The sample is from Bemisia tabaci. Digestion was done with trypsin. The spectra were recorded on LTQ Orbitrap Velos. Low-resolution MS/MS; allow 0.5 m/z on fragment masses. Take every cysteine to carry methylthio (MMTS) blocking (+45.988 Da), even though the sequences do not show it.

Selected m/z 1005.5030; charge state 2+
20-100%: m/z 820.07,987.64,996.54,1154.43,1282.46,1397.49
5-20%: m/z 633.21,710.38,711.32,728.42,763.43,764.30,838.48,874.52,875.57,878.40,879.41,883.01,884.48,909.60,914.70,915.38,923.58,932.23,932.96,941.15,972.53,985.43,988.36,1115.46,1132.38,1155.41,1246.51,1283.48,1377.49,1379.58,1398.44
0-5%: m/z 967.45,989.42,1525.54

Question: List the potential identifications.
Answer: {"EIELKDKFENMGAQMVK": 0.99}

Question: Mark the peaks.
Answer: y6 (633.21), b6-H2O (710.38), b6 (728.42), y13^2 (763.43), y7 (764.30), y14^2 (820.07), b7-H2O (838.48), y8 (878.40), y8 isotope (879.41), b15^2 (883.01), y15^2 (884.48), y16^2 (941.15), b8-H2O (985.43), prec-H2O^2 (996.54), b9-NH3 (1115.46), b9 (1132.38), y10 (1154.43), y10 isotope (1155.41), b10 (1246.51), y11 (1282.46), y11 isotope (1283.48), b11 (1377.49), y12-H2O (1379.58), y12 (1397.49), y12 isotope (1398.44), y13 (1525.54)